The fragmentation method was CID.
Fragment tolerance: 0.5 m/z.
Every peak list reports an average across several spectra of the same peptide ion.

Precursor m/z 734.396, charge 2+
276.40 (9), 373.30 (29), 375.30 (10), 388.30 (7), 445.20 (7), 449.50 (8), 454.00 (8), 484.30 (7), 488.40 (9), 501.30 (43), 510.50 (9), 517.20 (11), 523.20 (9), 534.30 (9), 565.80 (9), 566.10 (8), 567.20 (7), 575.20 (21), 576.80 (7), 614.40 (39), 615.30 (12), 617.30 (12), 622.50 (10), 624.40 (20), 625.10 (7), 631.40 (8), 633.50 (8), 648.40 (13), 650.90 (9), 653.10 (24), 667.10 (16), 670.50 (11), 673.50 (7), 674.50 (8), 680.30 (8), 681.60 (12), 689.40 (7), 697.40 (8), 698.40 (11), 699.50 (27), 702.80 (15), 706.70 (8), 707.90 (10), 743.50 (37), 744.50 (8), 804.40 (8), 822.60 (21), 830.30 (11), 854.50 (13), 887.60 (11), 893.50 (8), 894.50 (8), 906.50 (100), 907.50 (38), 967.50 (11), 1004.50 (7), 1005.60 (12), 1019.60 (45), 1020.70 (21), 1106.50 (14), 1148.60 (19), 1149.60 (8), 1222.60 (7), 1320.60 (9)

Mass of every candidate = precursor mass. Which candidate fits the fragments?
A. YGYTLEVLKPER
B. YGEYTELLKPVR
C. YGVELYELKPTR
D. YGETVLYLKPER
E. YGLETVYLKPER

The answer is YGVELYELKPTR, option C. Number of matched b and y ions: 3 for A, 5 for B, 16 for C, 3 for D and 4 for E.

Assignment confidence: firm, 99%
Assignments: 373.30: y3 | 454.00: y7++ | 484.30: y4-NH3 | 501.30: y4 | 510.50: y8++ | 534.30: a5 | 614.40: y5 | 615.30: y5 isotope | 624.40: y10++ | 653.10: y11++ | 697.40: a6 | 743.50: y6 | 744.50: y6 isotope | 854.50: b7 | 906.50: y7 | 907.50: y7 isotope | 967.50: b8 | 1019.60: y8 | 1020.70: y8 isotope | 1148.60: y9 | 1149.60: y9 isotope